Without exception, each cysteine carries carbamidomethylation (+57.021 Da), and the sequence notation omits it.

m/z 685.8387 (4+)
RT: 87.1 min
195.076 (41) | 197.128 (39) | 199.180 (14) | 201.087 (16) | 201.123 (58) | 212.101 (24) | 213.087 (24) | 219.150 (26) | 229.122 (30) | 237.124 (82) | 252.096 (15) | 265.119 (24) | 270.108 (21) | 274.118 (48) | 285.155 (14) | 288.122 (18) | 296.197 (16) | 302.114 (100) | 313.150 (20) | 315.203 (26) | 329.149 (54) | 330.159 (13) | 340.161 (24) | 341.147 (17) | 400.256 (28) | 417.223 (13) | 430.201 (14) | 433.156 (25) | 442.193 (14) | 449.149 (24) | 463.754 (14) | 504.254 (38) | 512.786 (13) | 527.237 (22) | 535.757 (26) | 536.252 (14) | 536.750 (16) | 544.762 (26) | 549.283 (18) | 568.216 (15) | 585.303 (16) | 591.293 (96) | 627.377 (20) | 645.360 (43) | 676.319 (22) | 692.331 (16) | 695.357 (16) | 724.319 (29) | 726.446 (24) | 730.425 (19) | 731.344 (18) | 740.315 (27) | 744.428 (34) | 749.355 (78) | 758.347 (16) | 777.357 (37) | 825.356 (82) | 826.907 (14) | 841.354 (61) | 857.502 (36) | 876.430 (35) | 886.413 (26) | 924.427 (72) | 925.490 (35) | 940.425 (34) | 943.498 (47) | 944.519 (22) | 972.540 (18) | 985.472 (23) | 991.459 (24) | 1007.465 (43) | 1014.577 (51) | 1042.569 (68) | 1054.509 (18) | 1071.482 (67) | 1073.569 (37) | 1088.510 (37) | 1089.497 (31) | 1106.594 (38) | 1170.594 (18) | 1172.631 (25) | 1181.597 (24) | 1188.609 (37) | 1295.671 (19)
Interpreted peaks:
213.087 b_2-H2O
270.108 b_3-H2O
288.122 b_3
296.197 int. PVV
340.161 int. PGGQ
341.147 b_4-H2O
417.223 y_4
430.201 y_9-H2O++
504.254 y_5
535.757 y_12-H2O++
536.252 y_12-NH3++
536.750 y_12-NH3++ 13C
544.762 y_12++
591.293 y_6
692.331 y_7
731.344 y_8-H2O
749.355 y_8
826.907 b_16++
991.459 y_11
1071.482 y_12-NH3
1088.510 b_11
Best match: ETGAPVVFDATHSVQLPGGQGTSSGGQR (confidence 90%)
Mods: none; Chemical formula: C115H182N36O42; Monoisotopic mass: 2739.3212 Da; Intensity explained: 23%; From protein: 2-dehydro-3-deoxyphosphooctonate aldolase (kdsA, Q1LPI7); Location: 190-217; Residues whose order the peaks leave open: E1-G3, A4-T11, H12-L16, G18-Q20, G25-R28

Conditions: Source species: Cupriavidus metallidurans CH34. Sample conditions: medium: Tris-buffered mineral salt medium with sodium gluconate. Digested with trypsin. Fragmentation by HCD; spectra measured on Orbitrap Exploris 480.